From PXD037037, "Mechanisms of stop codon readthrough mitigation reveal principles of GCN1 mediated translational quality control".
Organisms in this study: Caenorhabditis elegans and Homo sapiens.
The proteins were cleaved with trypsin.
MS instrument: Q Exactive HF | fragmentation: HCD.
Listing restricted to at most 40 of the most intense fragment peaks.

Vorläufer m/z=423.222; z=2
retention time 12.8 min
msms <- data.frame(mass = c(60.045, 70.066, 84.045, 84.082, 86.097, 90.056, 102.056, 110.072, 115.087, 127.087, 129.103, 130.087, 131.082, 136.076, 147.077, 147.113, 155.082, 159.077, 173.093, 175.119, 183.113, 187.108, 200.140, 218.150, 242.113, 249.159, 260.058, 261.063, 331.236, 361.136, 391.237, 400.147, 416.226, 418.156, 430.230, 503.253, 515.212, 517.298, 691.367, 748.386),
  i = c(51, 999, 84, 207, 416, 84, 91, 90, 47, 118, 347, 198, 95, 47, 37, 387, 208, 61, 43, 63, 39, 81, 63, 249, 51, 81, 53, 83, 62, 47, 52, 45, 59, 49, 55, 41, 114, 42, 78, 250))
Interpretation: PGSSGEIAK 0.99
Modified residues: none
Calculated monoisotopic mass: 844.4290 Da
Matched intensity: 77%
Backbone bonds with an ion: 7 of 8
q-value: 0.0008
Residues whose order the peaks leave open: G5-E6
Explained peaks: 147.11 (y1 +K), 218.15 (y2 +A), 331.24 (y3 +I), 517.30 (y5 +GE), 691.37 (y7 +SS), 748.39 (y8 +G), 155.08 (b2 +PG), 242.11 (b3 +S), 515.21 (b6 +SGE), 129.10 (y1-H2O), 130.09 (y1-NH3), 200.14 (y2-H2O), 127.09 (a2), 361.14 (SSGE internal), 60.05 (imm(S)), 70.07 (imm(P)), 84.05 (imm(E-H2O)), 84.08 (imm(K-NH3)), 86.10 (imm(L/I)), 102.06 (imm(E))